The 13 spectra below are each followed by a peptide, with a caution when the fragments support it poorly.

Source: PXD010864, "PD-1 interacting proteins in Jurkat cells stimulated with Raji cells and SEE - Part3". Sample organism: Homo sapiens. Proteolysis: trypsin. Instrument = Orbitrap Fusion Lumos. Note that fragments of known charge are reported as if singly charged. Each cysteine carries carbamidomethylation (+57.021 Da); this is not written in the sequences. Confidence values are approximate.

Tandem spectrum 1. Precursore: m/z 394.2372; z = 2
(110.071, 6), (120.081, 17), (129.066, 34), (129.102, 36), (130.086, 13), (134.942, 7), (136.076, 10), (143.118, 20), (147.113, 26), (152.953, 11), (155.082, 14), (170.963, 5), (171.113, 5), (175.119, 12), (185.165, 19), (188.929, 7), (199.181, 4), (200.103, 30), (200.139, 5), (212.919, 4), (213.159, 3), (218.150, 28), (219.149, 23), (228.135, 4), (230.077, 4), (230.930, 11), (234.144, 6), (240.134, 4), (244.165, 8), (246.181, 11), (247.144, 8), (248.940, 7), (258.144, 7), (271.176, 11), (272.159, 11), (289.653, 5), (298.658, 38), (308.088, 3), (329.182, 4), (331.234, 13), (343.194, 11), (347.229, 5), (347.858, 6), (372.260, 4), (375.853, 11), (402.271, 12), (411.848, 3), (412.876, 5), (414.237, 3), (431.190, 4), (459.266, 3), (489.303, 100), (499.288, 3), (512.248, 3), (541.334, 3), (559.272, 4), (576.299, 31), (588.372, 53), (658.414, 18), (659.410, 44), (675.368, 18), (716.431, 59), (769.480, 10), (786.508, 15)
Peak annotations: 147.113 -> y(1), 218.150 -> y(2), 331.234 -> y(3), 402.271 -> y(4), 489.303 -> y(5), 588.372 -> y(6), 659.410 -> y(7), 716.431 -> y(8), 129.066 -> b(2), 200.103 -> b(3), 129.102 -> y(1)-18, 130.086 -> y(1)-17, 200.139 -> y(2)-18, 143.118 -> internal AV-28, 171.113 -> internal AV, 228.135 -> internal GAV, 240.134 -> internal AVS-18, 258.144 -> internal AVS, 272.159 -> internal SAL, 329.182 -> internal AVSA
Peptide call: AGAVSALAK, 0.99

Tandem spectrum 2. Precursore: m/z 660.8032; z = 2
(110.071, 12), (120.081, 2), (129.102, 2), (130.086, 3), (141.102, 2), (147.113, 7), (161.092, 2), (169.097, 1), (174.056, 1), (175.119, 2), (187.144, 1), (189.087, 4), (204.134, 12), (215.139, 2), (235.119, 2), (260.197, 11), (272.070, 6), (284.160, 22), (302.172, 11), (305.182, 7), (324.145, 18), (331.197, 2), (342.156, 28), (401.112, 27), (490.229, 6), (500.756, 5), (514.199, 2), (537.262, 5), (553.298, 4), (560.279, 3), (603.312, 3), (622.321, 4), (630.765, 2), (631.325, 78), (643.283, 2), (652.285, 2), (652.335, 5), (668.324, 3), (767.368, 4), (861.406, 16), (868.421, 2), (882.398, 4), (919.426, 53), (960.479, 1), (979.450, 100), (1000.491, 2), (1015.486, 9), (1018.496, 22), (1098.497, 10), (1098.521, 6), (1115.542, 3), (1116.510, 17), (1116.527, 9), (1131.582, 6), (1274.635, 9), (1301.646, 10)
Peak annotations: 175.119 -> y(1), 537.262 -> y(5), 652.285 -> y(6), 882.398 -> y(8), 979.450 -> y(9), 490.229 -> y(9)(2+), 1116.510 -> y(10), 342.156 -> b(3), 1098.497 -> y(10)-18, 324.145 -> b(3)-18, 110.071 -> imm H, 120.081 -> imm F
Peptide call: GFHPMVDSSTSR, 0.99

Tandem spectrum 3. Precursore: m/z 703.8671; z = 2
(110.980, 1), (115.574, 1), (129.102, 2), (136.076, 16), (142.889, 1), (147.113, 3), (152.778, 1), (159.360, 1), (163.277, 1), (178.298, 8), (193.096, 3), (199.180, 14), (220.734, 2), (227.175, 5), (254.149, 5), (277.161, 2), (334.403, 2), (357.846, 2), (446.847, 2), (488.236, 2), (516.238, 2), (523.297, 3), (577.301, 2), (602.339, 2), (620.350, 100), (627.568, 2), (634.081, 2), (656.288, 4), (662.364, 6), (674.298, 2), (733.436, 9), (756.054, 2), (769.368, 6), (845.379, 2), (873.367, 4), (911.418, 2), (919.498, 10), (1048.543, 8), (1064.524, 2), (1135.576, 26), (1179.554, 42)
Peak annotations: 523.297 -> y(5), 620.350 -> y(6), 733.436 -> y(7), 919.498 -> y(9), 1048.543 -> y(10), 488.236 -> b(5), 674.298 -> b(7), 254.149 -> b(3)-18, 656.288 -> b(7)-18, 769.368 -> b(8)-18
Peptide call: GTISEDALPPGPPR, 0.90

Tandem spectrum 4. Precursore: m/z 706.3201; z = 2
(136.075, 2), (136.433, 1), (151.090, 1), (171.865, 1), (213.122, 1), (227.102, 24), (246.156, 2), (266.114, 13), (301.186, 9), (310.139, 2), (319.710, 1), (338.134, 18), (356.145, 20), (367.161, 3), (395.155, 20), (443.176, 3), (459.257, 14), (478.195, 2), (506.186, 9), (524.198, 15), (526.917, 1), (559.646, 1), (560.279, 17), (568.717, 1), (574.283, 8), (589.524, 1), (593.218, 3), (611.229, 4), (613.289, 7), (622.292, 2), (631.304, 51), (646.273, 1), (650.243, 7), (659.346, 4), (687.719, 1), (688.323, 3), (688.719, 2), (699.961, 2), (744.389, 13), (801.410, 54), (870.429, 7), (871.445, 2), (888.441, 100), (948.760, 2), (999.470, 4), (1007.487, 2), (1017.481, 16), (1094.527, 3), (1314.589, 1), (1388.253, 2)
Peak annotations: 301.186 -> y(3), 459.257 -> y(5), 574.283 -> y(6), 631.304 -> y(7), 744.389 -> y(8), 801.410 -> y(9), 888.441 -> y(10), 1017.481 -> y(11), 622.292 -> y(13)(2+), 266.114 -> b(3), 395.155 -> b(4), 524.198 -> b(5), 611.229 -> b(6), 613.289 -> y(7)-18, 870.429 -> y(10)-18, 999.470 -> y(11)-18, 506.186 -> b(5)-18, 593.218 -> b(6)-18, 650.243 -> b(7)-18, 367.161 -> a(4), 227.102 -> internal PE, 338.134 -> internal PEE-18, 356.145 -> internal PEE, 443.176 -> internal PEES
Peptide call: [-17.0265]-QGPEESGLGDGTGPK, 0.99

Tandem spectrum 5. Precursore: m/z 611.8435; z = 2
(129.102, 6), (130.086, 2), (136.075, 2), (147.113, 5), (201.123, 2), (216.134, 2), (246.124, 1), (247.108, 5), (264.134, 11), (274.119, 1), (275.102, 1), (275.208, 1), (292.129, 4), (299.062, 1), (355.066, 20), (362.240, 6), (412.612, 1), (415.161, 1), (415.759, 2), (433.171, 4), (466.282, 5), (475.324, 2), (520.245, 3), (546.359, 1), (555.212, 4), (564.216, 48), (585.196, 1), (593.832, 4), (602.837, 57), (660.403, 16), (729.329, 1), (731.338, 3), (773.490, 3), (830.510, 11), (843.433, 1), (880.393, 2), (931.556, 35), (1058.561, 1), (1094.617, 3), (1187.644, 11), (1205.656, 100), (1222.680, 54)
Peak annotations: 147.113 -> y(1), 275.208 -> y(2), 362.240 -> y(3), 475.324 -> y(4), 546.359 -> y(5), 660.403 -> y(6), 773.490 -> y(7), 830.510 -> y(8), 415.759 -> y(8)(2+), 931.556 -> y(9), 466.282 -> y(9)(2+), 1094.617 -> y(10), 292.129 -> b(2), 129.102 -> y(1)-18, 130.086 -> y(1)-17, 274.119 -> b(2)-18, 275.102 -> b(2)-17, 433.171 -> b(4)-17, 731.338 -> b(7)-17, 843.433 -> b(8)-18, 1058.561 -> b(10)-18, 264.134 -> a(2), 602.837 -> parent-18(2+), 1222.680 -> parent, 201.123 -> internal IS, 216.134 -> internal SK, 136.075 -> imm Y
Peptide call: QYTGINAISKK, 0.99

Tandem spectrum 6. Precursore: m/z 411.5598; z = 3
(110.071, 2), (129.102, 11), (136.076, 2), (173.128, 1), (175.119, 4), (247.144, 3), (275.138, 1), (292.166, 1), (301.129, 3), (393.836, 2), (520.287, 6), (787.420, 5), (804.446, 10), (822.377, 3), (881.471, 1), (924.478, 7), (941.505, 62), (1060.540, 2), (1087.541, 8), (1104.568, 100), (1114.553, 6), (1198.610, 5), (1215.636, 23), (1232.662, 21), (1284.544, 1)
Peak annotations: 175.119 -> y(1), 520.287 -> y(4), 804.446 -> y(6), 941.505 -> y(7), 1104.568 -> y(8), 292.166 -> b(2), 787.420 -> y(6)-17, 924.478 -> y(7)-17, 1087.541 -> y(8)-17, 275.138 -> b(2)-17, 1232.662 -> parent, 301.129 -> internal YH, 110.071 -> imm H, 136.076 -> imm Y
Peptide call: KYHQRPTFR, 0.99

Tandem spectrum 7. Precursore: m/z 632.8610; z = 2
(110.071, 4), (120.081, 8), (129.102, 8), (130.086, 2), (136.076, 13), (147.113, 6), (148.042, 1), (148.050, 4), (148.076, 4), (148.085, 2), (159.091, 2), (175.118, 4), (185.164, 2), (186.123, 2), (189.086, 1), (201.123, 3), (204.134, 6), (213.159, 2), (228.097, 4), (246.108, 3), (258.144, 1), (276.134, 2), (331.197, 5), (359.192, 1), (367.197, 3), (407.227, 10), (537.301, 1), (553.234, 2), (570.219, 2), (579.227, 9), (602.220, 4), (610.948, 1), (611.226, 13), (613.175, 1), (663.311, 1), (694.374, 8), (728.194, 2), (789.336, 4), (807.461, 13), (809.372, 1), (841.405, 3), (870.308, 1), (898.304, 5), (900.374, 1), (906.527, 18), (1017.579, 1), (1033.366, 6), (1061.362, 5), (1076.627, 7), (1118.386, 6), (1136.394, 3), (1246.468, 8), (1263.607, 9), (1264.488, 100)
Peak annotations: 147.113 -> y(1), 407.227 -> y(3), 694.374 -> y(6), 807.461 -> y(7), 906.527 -> y(8), 1076.627 -> y(10), 189.086 -> b(2), 246.108 -> b(3), 359.192 -> b(4), 129.102 -> y(1)-18, 130.086 -> y(1)-17, 228.097 -> b(3)-18, 331.197 -> a(4), 258.144 -> internal SGI, 136.076 -> imm Y
Peptide call: TSGIVLSSLPYK, 0.99

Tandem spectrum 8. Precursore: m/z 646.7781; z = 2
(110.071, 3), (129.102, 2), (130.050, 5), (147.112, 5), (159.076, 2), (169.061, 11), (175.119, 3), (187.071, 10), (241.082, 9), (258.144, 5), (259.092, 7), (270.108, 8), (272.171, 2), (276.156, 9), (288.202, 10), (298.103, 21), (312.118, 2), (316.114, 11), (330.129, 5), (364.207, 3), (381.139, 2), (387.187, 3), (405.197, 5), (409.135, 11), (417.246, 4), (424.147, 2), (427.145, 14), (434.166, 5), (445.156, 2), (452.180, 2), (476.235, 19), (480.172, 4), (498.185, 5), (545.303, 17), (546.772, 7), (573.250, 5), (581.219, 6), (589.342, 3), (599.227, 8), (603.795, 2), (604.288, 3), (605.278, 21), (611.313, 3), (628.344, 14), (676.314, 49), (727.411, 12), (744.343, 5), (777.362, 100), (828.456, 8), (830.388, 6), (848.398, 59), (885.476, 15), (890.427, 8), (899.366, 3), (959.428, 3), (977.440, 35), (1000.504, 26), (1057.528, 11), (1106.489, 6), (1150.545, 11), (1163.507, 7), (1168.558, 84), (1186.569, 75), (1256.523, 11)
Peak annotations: 147.112 -> y(1), 276.156 -> y(2), 405.197 -> y(3), 476.235 -> y(4), 605.278 -> y(5), 676.314 -> y(6), 777.362 -> y(7), 848.398 -> y(8), 977.440 -> y(9), 1106.489 -> y(10), 1163.507 -> y(11), 187.071 -> b(2), 316.114 -> b(3), 445.156 -> b(4), 129.102 -> y(1)-18, 258.144 -> y(2)-18, 387.187 -> y(3)-18, 830.388 -> y(8)-18, 959.428 -> y(9)-18, 573.250 -> y(11)-18(2+), 169.061 -> b(2)-18, 298.103 -> b(3)-18, 427.145 -> b(4)-18, 498.185 -> b(5)-18, 599.227 -> b(6)-18, 159.076 -> a(2), 241.082 -> internal EE-18, 259.092 -> internal EE, 312.118 -> internal EEA-18, 330.129 -> internal EEA
Peptide call: EGEEATAEAEEK, 0.99

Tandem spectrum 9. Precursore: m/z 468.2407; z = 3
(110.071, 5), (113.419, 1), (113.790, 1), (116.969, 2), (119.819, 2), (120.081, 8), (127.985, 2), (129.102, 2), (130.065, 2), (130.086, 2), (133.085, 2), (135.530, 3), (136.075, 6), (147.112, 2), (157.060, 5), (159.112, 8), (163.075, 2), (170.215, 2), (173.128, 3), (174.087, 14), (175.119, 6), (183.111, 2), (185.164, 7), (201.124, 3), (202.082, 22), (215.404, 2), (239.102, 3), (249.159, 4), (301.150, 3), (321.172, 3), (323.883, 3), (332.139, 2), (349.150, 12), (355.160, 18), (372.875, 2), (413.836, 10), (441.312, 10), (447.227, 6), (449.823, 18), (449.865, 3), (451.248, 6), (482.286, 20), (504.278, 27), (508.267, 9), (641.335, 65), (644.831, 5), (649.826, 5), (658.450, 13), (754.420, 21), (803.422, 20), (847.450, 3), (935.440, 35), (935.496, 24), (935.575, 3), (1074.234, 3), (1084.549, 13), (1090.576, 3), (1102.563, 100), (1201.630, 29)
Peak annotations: 175.119 -> y(1), 504.278 -> y(4), 641.335 -> y(5), 321.172 -> y(5)(2+), 754.420 -> y(6), 451.248 -> y(7)(2+), 508.267 -> y(8)(2+), 1102.563 -> y(9), 1201.630 -> y(10), 644.831 -> y(11)(2+), 202.082 -> b(2), 301.150 -> b(3), 1084.549 -> y(9)-18, 174.087 -> a(2), 173.128 -> internal SL-28, 183.111 -> internal SL-18, 201.124 -> internal SL, 349.150 -> internal SNF, 110.071 -> imm H, 120.081 -> imm F
Peptide call: NSVSNFLHSLER, 0.99

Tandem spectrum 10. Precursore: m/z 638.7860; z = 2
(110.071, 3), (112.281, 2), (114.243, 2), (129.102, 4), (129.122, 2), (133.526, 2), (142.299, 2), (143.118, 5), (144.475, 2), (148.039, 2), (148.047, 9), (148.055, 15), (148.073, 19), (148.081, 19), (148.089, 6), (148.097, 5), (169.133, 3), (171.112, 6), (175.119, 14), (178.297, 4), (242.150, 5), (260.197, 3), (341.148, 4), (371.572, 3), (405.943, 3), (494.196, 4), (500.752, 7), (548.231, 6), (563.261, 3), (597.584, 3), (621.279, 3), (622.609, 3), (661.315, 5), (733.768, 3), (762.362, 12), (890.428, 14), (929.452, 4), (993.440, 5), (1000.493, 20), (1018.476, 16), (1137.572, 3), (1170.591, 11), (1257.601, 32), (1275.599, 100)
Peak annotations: 175.119 -> y(1), 548.231 -> y(4), 661.315 -> y(5), 762.362 -> y(6), 890.428 -> y(7), 1018.476 -> y(9)
Peptide call: EEGAQTLEEDR, 0.99

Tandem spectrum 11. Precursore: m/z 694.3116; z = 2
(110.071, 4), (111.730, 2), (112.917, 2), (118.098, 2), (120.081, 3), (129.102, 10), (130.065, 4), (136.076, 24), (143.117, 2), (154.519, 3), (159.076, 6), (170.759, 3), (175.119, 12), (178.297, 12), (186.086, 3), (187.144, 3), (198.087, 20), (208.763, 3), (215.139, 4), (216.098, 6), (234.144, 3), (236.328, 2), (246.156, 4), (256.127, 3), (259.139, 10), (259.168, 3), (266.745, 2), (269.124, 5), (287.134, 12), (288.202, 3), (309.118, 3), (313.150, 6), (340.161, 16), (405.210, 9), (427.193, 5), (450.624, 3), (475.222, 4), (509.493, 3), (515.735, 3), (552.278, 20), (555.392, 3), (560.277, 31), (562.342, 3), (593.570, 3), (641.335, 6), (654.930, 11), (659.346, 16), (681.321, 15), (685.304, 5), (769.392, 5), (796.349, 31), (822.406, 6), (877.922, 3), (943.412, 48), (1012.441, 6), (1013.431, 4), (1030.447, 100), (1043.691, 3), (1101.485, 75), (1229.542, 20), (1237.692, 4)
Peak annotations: 234.144 -> y(2), 405.210 -> y(4), 552.278 -> y(5), 681.321 -> y(6), 796.349 -> y(7), 943.412 -> y(8), 1030.447 -> y(9), 515.735 -> y(9)(2+), 1101.485 -> y(10), 1229.542 -> y(12), 159.076 -> b(2), 216.098 -> b(3), 287.134 -> b(4), 129.102 -> y(1)-18, 1012.441 -> y(9)-18, 1013.431 -> y(9)-17, 198.087 -> b(3)-18, 269.124 -> b(4)-18, 340.161 -> b(5)-18, 427.193 -> b(6)-18, 259.139 -> a(4), 685.304 -> parent-18(2+), 120.081 -> imm F
Peptide call: GTGAASFDEFGNSK, 0.99

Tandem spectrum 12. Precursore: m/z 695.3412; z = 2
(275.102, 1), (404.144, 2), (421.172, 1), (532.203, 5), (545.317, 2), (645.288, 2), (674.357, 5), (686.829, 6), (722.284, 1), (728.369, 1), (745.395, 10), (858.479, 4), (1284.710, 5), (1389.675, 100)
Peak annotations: 745.395 -> y(6), 858.479 -> y(7), 532.203 -> b(4), 645.288 -> b(5), 728.369 -> y(6)-17, 686.829 -> parent-17(2+), 1389.675 -> parent
Peptide call: [+42.0106]-EVM[+15.9949]NLMEQPIK, 0.60

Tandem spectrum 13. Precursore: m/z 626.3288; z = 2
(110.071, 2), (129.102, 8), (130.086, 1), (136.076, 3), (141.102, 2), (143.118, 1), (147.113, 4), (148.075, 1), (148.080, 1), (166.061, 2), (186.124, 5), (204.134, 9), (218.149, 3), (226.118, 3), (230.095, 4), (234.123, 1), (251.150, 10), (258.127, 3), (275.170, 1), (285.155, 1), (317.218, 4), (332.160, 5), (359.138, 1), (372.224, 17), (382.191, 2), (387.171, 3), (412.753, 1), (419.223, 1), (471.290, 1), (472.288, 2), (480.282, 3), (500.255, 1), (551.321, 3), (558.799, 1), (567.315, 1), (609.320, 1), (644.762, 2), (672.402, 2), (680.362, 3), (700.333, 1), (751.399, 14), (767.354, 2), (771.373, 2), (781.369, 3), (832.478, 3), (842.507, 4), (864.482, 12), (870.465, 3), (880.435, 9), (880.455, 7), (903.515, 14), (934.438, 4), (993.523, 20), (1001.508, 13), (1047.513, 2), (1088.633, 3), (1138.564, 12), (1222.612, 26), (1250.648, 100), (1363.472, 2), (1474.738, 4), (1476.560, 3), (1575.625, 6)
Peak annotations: 147.113 -> y(1), 275.170 -> y(2), 372.224 -> y(3), 471.290 -> y(4), 870.465 -> y(8), 1001.508 -> y(9), 1138.564 -> y(10), 251.150 -> b(2), 382.191 -> b(3), 781.369 -> b(7), 880.435 -> b(8), 129.102 -> y(1)-18, 130.086 -> y(1)-17, 285.155 -> internal NGL, 110.071 -> imm H
Peptide call: LHMDNGLVPQK, 0.99